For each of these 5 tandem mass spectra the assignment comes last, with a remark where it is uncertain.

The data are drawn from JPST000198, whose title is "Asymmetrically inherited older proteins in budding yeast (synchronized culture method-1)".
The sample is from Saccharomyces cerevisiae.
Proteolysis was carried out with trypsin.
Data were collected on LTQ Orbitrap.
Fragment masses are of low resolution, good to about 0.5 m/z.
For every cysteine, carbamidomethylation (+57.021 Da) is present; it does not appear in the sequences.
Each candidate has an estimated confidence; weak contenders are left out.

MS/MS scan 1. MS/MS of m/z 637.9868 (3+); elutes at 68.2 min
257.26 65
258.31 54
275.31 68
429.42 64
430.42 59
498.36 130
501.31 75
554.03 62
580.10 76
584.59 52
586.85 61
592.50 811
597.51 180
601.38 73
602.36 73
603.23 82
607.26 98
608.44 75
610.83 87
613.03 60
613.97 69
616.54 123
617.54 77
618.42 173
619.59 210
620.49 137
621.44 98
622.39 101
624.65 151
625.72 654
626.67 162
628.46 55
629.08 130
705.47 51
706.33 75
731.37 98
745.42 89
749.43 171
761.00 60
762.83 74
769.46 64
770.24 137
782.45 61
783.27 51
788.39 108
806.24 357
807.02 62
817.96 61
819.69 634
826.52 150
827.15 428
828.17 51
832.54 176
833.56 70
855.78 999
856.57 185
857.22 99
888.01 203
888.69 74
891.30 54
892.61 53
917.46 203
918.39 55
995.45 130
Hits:
  HHVEDLGEYSEDLLKK (0.99)
Monoisotopic mass: 1910.9374 Da | Intensity explained: 36% | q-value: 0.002 | Protein's organism: Saccharomyces cerevisiae
Fragment matches:
m/z 501.31: y4
m/z 616.54: y5
m/z 745.42: y6
m/z 832.54: y7
m/z 995.45: y8
m/z 498.36: y8++
m/z 705.47: y12++
m/z 770.24: y13++
m/z 888.01: y15++
m/z 592.50: y15+++
m/z 618.42: b5
m/z 731.37: b6
m/z 788.39: b7
m/z 917.46: b8
m/z 584.59: b10++
m/z 706.33: b12++
m/z 762.83: b13++
m/z 819.69: y14++ or b14++
m/z 833.56: y7 13C
m/z 918.39: b8 13C

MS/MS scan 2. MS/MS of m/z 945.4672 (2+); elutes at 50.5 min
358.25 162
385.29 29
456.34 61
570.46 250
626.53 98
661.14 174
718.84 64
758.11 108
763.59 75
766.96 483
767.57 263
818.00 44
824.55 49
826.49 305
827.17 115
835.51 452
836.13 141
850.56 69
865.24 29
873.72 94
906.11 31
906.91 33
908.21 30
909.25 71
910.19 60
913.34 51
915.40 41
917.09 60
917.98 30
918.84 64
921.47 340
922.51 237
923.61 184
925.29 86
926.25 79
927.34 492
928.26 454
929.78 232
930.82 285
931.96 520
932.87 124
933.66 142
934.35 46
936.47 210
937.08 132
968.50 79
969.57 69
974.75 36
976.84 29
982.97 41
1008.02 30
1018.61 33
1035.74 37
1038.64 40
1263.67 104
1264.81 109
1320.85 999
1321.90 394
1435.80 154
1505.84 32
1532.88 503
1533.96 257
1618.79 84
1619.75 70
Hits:
  YGHPDGPQSTSHGIALPR (0.99)
Monoisotopic mass: 1888.9180 Da | Intensity explained: 56% | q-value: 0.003 | Protein's organism: Saccharomyces cerevisiae
Fragment matches:
m/z 385.29: y3
m/z 456.34: y4
m/z 626.53: y6
m/z 763.59: y7
m/z 850.56: y8
m/z 1038.64: y10
m/z 1263.67: y12
m/z 1320.85: y13
m/z 661.14: y13++
m/z 1435.80: y14
m/z 1532.88: y15
m/z 766.96: y15++
m/z 358.25: b3
m/z 570.46: b5
m/z 1264.81: b12
m/z 1505.84: b15
m/z 1618.79: b16
m/z 933.66: y9-H2O
m/z 758.11: y15-H2O++
m/z 826.49: y16-H2O++
m/z 921.47: b9-H2O
m/z 824.55: a8
m/z 835.51: y16++ or b8-NH3
m/z 936.47: precursor-H2O++
m/z 1321.90: y13 13C
m/z 1533.96: y15 13C
m/z 1619.75: b16 13C

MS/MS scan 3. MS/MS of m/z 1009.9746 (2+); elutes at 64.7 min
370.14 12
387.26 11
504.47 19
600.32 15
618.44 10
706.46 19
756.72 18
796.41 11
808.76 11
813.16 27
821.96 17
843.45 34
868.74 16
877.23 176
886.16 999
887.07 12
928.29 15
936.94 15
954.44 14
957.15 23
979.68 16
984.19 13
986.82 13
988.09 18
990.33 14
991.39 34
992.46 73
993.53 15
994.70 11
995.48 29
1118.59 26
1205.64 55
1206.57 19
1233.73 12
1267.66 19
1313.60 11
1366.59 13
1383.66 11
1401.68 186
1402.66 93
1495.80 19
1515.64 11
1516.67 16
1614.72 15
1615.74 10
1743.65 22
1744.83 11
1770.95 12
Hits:
  TFPGSQPVSFQHSDVEEK (0.99)
Monoisotopic mass: 2017.9381 Da | Intensity explained: 71% | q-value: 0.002 | Protein's organism: Saccharomyces cerevisiae
Fragment matches:
m/z 843.45: y7
m/z 1118.59: y9
m/z 1205.64: y10
m/z 1401.68: y12
m/z 886.16: y16++
m/z 1743.65: b16
m/z 877.23: y16-H2O++
m/z 1206.57: y10 13C
m/z 1402.66: y12 13C
m/z 1744.83: b16 13C

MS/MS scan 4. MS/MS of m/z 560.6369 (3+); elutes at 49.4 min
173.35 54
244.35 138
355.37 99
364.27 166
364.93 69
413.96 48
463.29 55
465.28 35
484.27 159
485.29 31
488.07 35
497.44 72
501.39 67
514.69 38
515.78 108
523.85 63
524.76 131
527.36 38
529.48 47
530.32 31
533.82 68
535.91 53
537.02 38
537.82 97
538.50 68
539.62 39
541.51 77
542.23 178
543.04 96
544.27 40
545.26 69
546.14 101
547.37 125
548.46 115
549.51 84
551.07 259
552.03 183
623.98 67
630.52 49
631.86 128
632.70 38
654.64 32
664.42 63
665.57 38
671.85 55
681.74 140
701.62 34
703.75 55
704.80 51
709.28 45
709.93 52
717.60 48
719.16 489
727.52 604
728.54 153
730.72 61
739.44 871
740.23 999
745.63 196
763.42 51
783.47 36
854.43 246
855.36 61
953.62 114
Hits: unassigned

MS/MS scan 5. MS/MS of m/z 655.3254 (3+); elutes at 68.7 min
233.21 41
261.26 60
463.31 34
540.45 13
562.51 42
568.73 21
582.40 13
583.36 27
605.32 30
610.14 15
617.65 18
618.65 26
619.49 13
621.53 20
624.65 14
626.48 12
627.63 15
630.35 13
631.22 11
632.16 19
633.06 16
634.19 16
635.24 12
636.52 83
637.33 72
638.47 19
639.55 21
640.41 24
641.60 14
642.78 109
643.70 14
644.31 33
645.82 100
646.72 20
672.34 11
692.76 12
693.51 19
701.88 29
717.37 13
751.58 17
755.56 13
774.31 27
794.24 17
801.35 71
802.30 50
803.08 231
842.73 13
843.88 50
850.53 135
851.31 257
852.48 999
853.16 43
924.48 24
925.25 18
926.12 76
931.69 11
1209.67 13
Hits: no peptide assigned